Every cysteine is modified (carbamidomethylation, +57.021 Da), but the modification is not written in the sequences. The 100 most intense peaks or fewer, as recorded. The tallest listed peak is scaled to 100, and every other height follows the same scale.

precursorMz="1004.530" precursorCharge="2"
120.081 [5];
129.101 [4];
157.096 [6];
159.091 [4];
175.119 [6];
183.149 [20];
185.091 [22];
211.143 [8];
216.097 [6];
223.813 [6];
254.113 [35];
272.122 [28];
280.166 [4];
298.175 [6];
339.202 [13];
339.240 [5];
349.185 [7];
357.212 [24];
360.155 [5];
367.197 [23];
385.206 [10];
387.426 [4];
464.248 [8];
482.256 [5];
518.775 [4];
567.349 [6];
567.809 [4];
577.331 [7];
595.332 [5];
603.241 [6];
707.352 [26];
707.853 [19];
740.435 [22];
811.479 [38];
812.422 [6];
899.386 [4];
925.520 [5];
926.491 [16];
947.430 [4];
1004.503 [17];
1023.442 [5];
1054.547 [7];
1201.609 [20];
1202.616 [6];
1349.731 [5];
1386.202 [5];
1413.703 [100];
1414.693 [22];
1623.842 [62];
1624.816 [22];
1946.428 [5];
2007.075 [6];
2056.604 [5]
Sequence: SPSLPIPDFQDAPQNLLR (99%)
Chemical formula: C90H142N24O28
Calculated mass: 2007.0425 Da
Share of listed intensity explained: 78%
Backbone bonds with an ion: 11 of 17
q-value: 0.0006
Protein match: Uncharacterized protein (DDB_G0273247, Q557C7)
Position in protein: 2-19
Observed mass: 2007.045 Da
Residues the ladder does not order: S1-P2, P7-D8, P13-L17
Assigned peaks:
  175.119 y(1)
  740.435 y(6)
  811.479 y(7)
  926.491 y(8)
  1054.547 y(9)
  1201.609 y(10)
  1413.703 y(12)
  707.352 y(12)++
  1623.842 y(14)
  812.422 y(14)++
  185.091 b(2)
  272.122 b(3)
  385.206 b(4)
  482.256 b(5)
  595.332 b(6)
  518.775 y(9)-H2O++
  254.113 b(3)-H2O
  367.197 b(4)-H2O
  464.248 b(5)-H2O
  577.331 b(6)-H2O
  157.096 a(2)
  357.212 a(4)
  567.349 a(6)
  183.149 internal-LP-CO
  211.143 internal-LP
  280.166 internal-PSL-H2O
  298.175 internal-PSL
  360.155 internal-PDF
  603.241 internal-PDFQD
  120.081 immonium F
  707.853 y(12)++ iso1
  1202.616 y(10) iso1

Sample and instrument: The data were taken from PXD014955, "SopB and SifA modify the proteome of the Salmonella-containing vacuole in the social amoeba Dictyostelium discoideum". Organisms in this study: Dictyostelium discoideum and Salmonella enterica subsp. enterica serovar Typhimurium str. 14028S. Experimental condition: fraction: gel slice 2. Proteolysis: trypsin. Spectra were acquired by HCD fragmentation; the instrument was Q Exactive.